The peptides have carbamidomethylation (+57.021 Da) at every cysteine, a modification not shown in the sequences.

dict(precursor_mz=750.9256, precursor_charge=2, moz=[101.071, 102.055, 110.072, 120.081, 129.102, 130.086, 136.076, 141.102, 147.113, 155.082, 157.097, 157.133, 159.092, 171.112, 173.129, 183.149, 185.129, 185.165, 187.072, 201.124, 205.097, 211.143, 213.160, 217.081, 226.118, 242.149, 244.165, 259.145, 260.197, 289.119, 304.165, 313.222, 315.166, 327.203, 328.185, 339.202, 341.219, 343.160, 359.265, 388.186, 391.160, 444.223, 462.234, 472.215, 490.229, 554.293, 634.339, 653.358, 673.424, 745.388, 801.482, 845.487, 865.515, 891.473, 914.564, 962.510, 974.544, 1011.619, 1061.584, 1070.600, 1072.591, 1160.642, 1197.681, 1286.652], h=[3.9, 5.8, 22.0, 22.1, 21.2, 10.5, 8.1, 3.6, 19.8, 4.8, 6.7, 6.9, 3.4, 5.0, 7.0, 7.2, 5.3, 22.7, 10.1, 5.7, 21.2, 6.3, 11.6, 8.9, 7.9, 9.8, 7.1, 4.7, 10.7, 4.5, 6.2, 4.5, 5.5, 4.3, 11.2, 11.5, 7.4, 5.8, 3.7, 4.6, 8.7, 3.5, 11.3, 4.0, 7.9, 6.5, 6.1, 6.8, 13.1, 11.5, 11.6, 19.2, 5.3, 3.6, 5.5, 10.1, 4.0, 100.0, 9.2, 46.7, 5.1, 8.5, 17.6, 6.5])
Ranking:
1. FGVGEPLQSGAVVIK (confidence 0.99)
PTMs: none
Calculated monoisotopic mass: 1499.8348 Da
Matched intensity: 48%
Backbone bonds with an ion: 9 of 14
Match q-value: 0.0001
Protein: Titin isoform X1 (ttn.1, A0AC58GHJ4)
Residues the ladder does not order: F1-G2, G4-E5, S9-V12
Peak identities: imm(Q) = 101.071, imm(E) = 102.055, imm(F) = 120.081, y1-H2O = 129.102, y1-NH3 = 130.086, y1 = 147.113, b2 = 205.097, y2 = 260.197, b3 = 304.165, int SGAV = 315.166, int GAVV = 327.203, int PLQ = 339.202, int GVGE = 343.160, y3 = 359.265, a5 = 462.234, b5-H2O = 472.215, b5 = 490.229, int PLQSGA = 554.293, y7 = 673.424, y8 = 801.482, y9 = 914.564, y10 = 1011.619, y12 = 1197.681

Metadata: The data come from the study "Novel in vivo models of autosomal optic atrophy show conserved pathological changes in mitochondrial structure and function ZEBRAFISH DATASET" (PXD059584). Source organism: Danio rerio. Digestion protease: trypsin. Instrument used: Q Exactive. The peak lists were processed by MaxQuant, which moves fragments of known charge to their 1+ m/z.